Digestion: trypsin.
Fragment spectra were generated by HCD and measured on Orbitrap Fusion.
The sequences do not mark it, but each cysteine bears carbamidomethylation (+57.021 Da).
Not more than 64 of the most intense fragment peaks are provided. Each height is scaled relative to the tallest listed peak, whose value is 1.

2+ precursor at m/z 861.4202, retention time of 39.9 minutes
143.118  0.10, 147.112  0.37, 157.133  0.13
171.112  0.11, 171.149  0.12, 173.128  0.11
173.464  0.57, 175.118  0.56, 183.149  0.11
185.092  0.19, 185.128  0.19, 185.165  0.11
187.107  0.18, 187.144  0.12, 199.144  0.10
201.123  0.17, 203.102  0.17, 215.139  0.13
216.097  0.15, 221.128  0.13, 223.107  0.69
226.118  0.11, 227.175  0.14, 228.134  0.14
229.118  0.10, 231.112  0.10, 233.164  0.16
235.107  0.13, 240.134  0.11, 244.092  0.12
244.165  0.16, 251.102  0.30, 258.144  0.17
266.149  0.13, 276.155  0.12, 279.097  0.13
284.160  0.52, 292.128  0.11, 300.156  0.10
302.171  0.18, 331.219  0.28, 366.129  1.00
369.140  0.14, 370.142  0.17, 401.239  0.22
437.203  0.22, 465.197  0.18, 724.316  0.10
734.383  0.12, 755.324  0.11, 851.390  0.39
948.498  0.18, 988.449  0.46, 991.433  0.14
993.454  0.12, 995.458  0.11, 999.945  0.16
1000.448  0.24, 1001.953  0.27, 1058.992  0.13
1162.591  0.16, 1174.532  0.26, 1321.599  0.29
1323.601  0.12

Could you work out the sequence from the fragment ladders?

The 2+ precursor ion, m/z 861.4202, has neutral mass 1720.826 Da.

y series, read from the C-terminus, beginning at water plus a proton (19.018):
y1 147.112: +128.094 = K
y2 276.155: +129.043 = E
y(n) 851.390: +575.235 = residues left unassigned
y(n) 988.449: +137.059 = H
y(n) 1174.532: +186.083 = W
y(n) 1321.599: +147.067 = F
Last y -> MH+ (whole peptide): 400.23 = residues left unassigned

The b ladder begins at 1.007 (a proton) and is read from the N-terminus:
b2 203.102: +202.095 = tentatively A + M, or T + T, order unknown
b3 302.171: +99.069 = V
b4 401.239: +99.068 = V
b6 734.383: +333.144 = tentatively F + W, order unknown

Reading, N- to C-terminus: [202.095]VVFWH[575.235]EK (unresolved stretches are given as masses).

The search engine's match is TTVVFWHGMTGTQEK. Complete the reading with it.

202.095 Da is TT, whose residues add up to 202.095.
575.235 Da is GMTGTQ, whose residues add up to 575.237.
The peptide's calculated mass is 1720.824 Da.

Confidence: firm
Labelled peaks:
  147.11 y1
  276.16 y2
  851.39 y8
  988.45 y9
  1174.53 y10
  1321.60 y11
  203.10 b2
  302.17 b3
  401.24 b4
  734.38 b6
  258.14 y2-H2O
  185.09 b2-H2O
  284.16 b3-H2O